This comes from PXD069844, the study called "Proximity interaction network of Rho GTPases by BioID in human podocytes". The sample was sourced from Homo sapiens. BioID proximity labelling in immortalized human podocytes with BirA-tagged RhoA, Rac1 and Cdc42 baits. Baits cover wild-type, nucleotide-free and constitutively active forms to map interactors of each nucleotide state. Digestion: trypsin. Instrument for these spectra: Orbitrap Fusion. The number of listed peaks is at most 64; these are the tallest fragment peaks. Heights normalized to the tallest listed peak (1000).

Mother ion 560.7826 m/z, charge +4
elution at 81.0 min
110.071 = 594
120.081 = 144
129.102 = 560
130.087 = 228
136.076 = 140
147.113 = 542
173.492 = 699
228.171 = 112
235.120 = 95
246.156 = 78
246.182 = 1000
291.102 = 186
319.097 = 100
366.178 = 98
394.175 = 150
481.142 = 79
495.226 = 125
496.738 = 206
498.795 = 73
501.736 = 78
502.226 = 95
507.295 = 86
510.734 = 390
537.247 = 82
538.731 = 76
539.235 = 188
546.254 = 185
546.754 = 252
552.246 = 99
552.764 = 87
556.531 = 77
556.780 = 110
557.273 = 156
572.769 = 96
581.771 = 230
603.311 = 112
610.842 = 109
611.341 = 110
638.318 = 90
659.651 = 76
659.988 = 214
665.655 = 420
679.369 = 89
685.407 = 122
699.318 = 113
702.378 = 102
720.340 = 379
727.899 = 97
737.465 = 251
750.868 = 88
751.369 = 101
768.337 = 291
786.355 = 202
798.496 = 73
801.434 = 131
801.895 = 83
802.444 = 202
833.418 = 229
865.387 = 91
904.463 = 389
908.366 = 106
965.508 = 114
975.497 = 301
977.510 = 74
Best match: (+27.99)-IDHTGFSPHAAIYSTRPDVK (confidence 70%)
Ion assignments: 110.071 (immonium H); 120.081 (immonium F); 129.102 (y1-18); 130.087 (y1-17); 136.076 (immonium Y); 147.113 (y1); 228.171 (y2-18); 235.120 (int. PH); 246.182 (y2); 366.178 (a3); 394.175 (b3); 495.226 (b4); 501.736 (b9-18(2+)); 510.734 (b9(2+)); 537.247 (b10-18(2+)); 546.254 (b10(2+)); 546.754 (b10(2+) M+1); 552.246 (b5); 556.531 (prec-17(4+)); 556.780 (prec-17(4+) M+1); 572.769 (b11-18(2+)); 581.771 (b11(2+)); 610.842 (y11(2+)); 611.341 (y11(2+) M+1); 638.318 (b12(2+)); 665.655 (b18(3+)); 679.369 (y12(2+)); 699.318 (b6); 727.899 (y13(2+)); 768.337 (b7-18); 786.355 (b7); 802.444 (y7); 865.387 (b8-18); 965.508 (y8)